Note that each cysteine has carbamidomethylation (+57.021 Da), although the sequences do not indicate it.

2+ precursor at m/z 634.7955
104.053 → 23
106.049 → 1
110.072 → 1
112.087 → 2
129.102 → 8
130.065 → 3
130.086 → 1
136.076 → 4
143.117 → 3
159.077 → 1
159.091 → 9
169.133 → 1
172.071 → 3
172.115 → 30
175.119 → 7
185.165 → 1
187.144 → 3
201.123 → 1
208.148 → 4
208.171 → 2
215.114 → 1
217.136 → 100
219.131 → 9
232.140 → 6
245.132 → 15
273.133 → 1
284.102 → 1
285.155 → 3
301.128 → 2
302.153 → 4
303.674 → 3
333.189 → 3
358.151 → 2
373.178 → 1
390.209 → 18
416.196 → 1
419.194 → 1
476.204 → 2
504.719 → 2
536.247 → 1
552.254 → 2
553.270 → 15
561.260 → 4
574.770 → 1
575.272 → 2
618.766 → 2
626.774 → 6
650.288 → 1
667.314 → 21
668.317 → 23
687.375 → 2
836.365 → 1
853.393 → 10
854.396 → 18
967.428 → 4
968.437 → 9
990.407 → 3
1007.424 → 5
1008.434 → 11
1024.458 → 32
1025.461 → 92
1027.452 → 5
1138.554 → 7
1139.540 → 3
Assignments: imm(M) 104.053, imm(R-NH3) 112.087, imm(Y) 136.076, int(GT) 159.077, imm(W) 159.091, int(GN) 172.071, y1 175.119, y2-NH3 215.114, a2 217.136, y2 232.140, b2 245.132, int(NW-CO) 273.133, int(IGN) 285.155, int(NW) 301.128, b3 302.153, y3 333.189, int(GNW) 358.151, y4-NH3 373.178, y4 390.209, b4 416.196, y5-NH3 536.247, y5 553.270, y6-NH3 650.288, y6 667.314, y7-NH3 836.365, y7 853.393, y8 967.428, y9-NH3 1007.424, y9 1024.458
Proposed sequence: MIGNWNYGTGR
Confidence: 99%
PTMs: none | Chemical formula: C55H81N17O16S | Calculated monoisotopic mass: 1267.5768 Da | Precursor mass error: -0.3 ppm | Share of listed intensity explained: 53% | Bonds covered: 9 of 10 | Neutral mass: 1267.576 Da | Residues whose order the peaks leave open: M1-I2

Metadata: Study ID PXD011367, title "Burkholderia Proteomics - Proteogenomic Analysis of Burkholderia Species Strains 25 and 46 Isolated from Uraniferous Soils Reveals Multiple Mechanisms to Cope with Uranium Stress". The sample was sourced from Burkholderia sp. H5.7(2011). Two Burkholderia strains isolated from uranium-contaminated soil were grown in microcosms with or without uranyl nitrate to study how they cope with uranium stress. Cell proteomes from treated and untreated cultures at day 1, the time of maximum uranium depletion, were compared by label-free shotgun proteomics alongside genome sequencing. Sample conditions: strain: SRS-46; genome: SAMN08567954; material: cells; treatment: untreated (no uranium); dose: 0 µM uranium; time: 1 day; medium: 4 M medium with 0.04% yeast extract. The proteins were cleaved with trypsin. Instrument used: Q Exactive.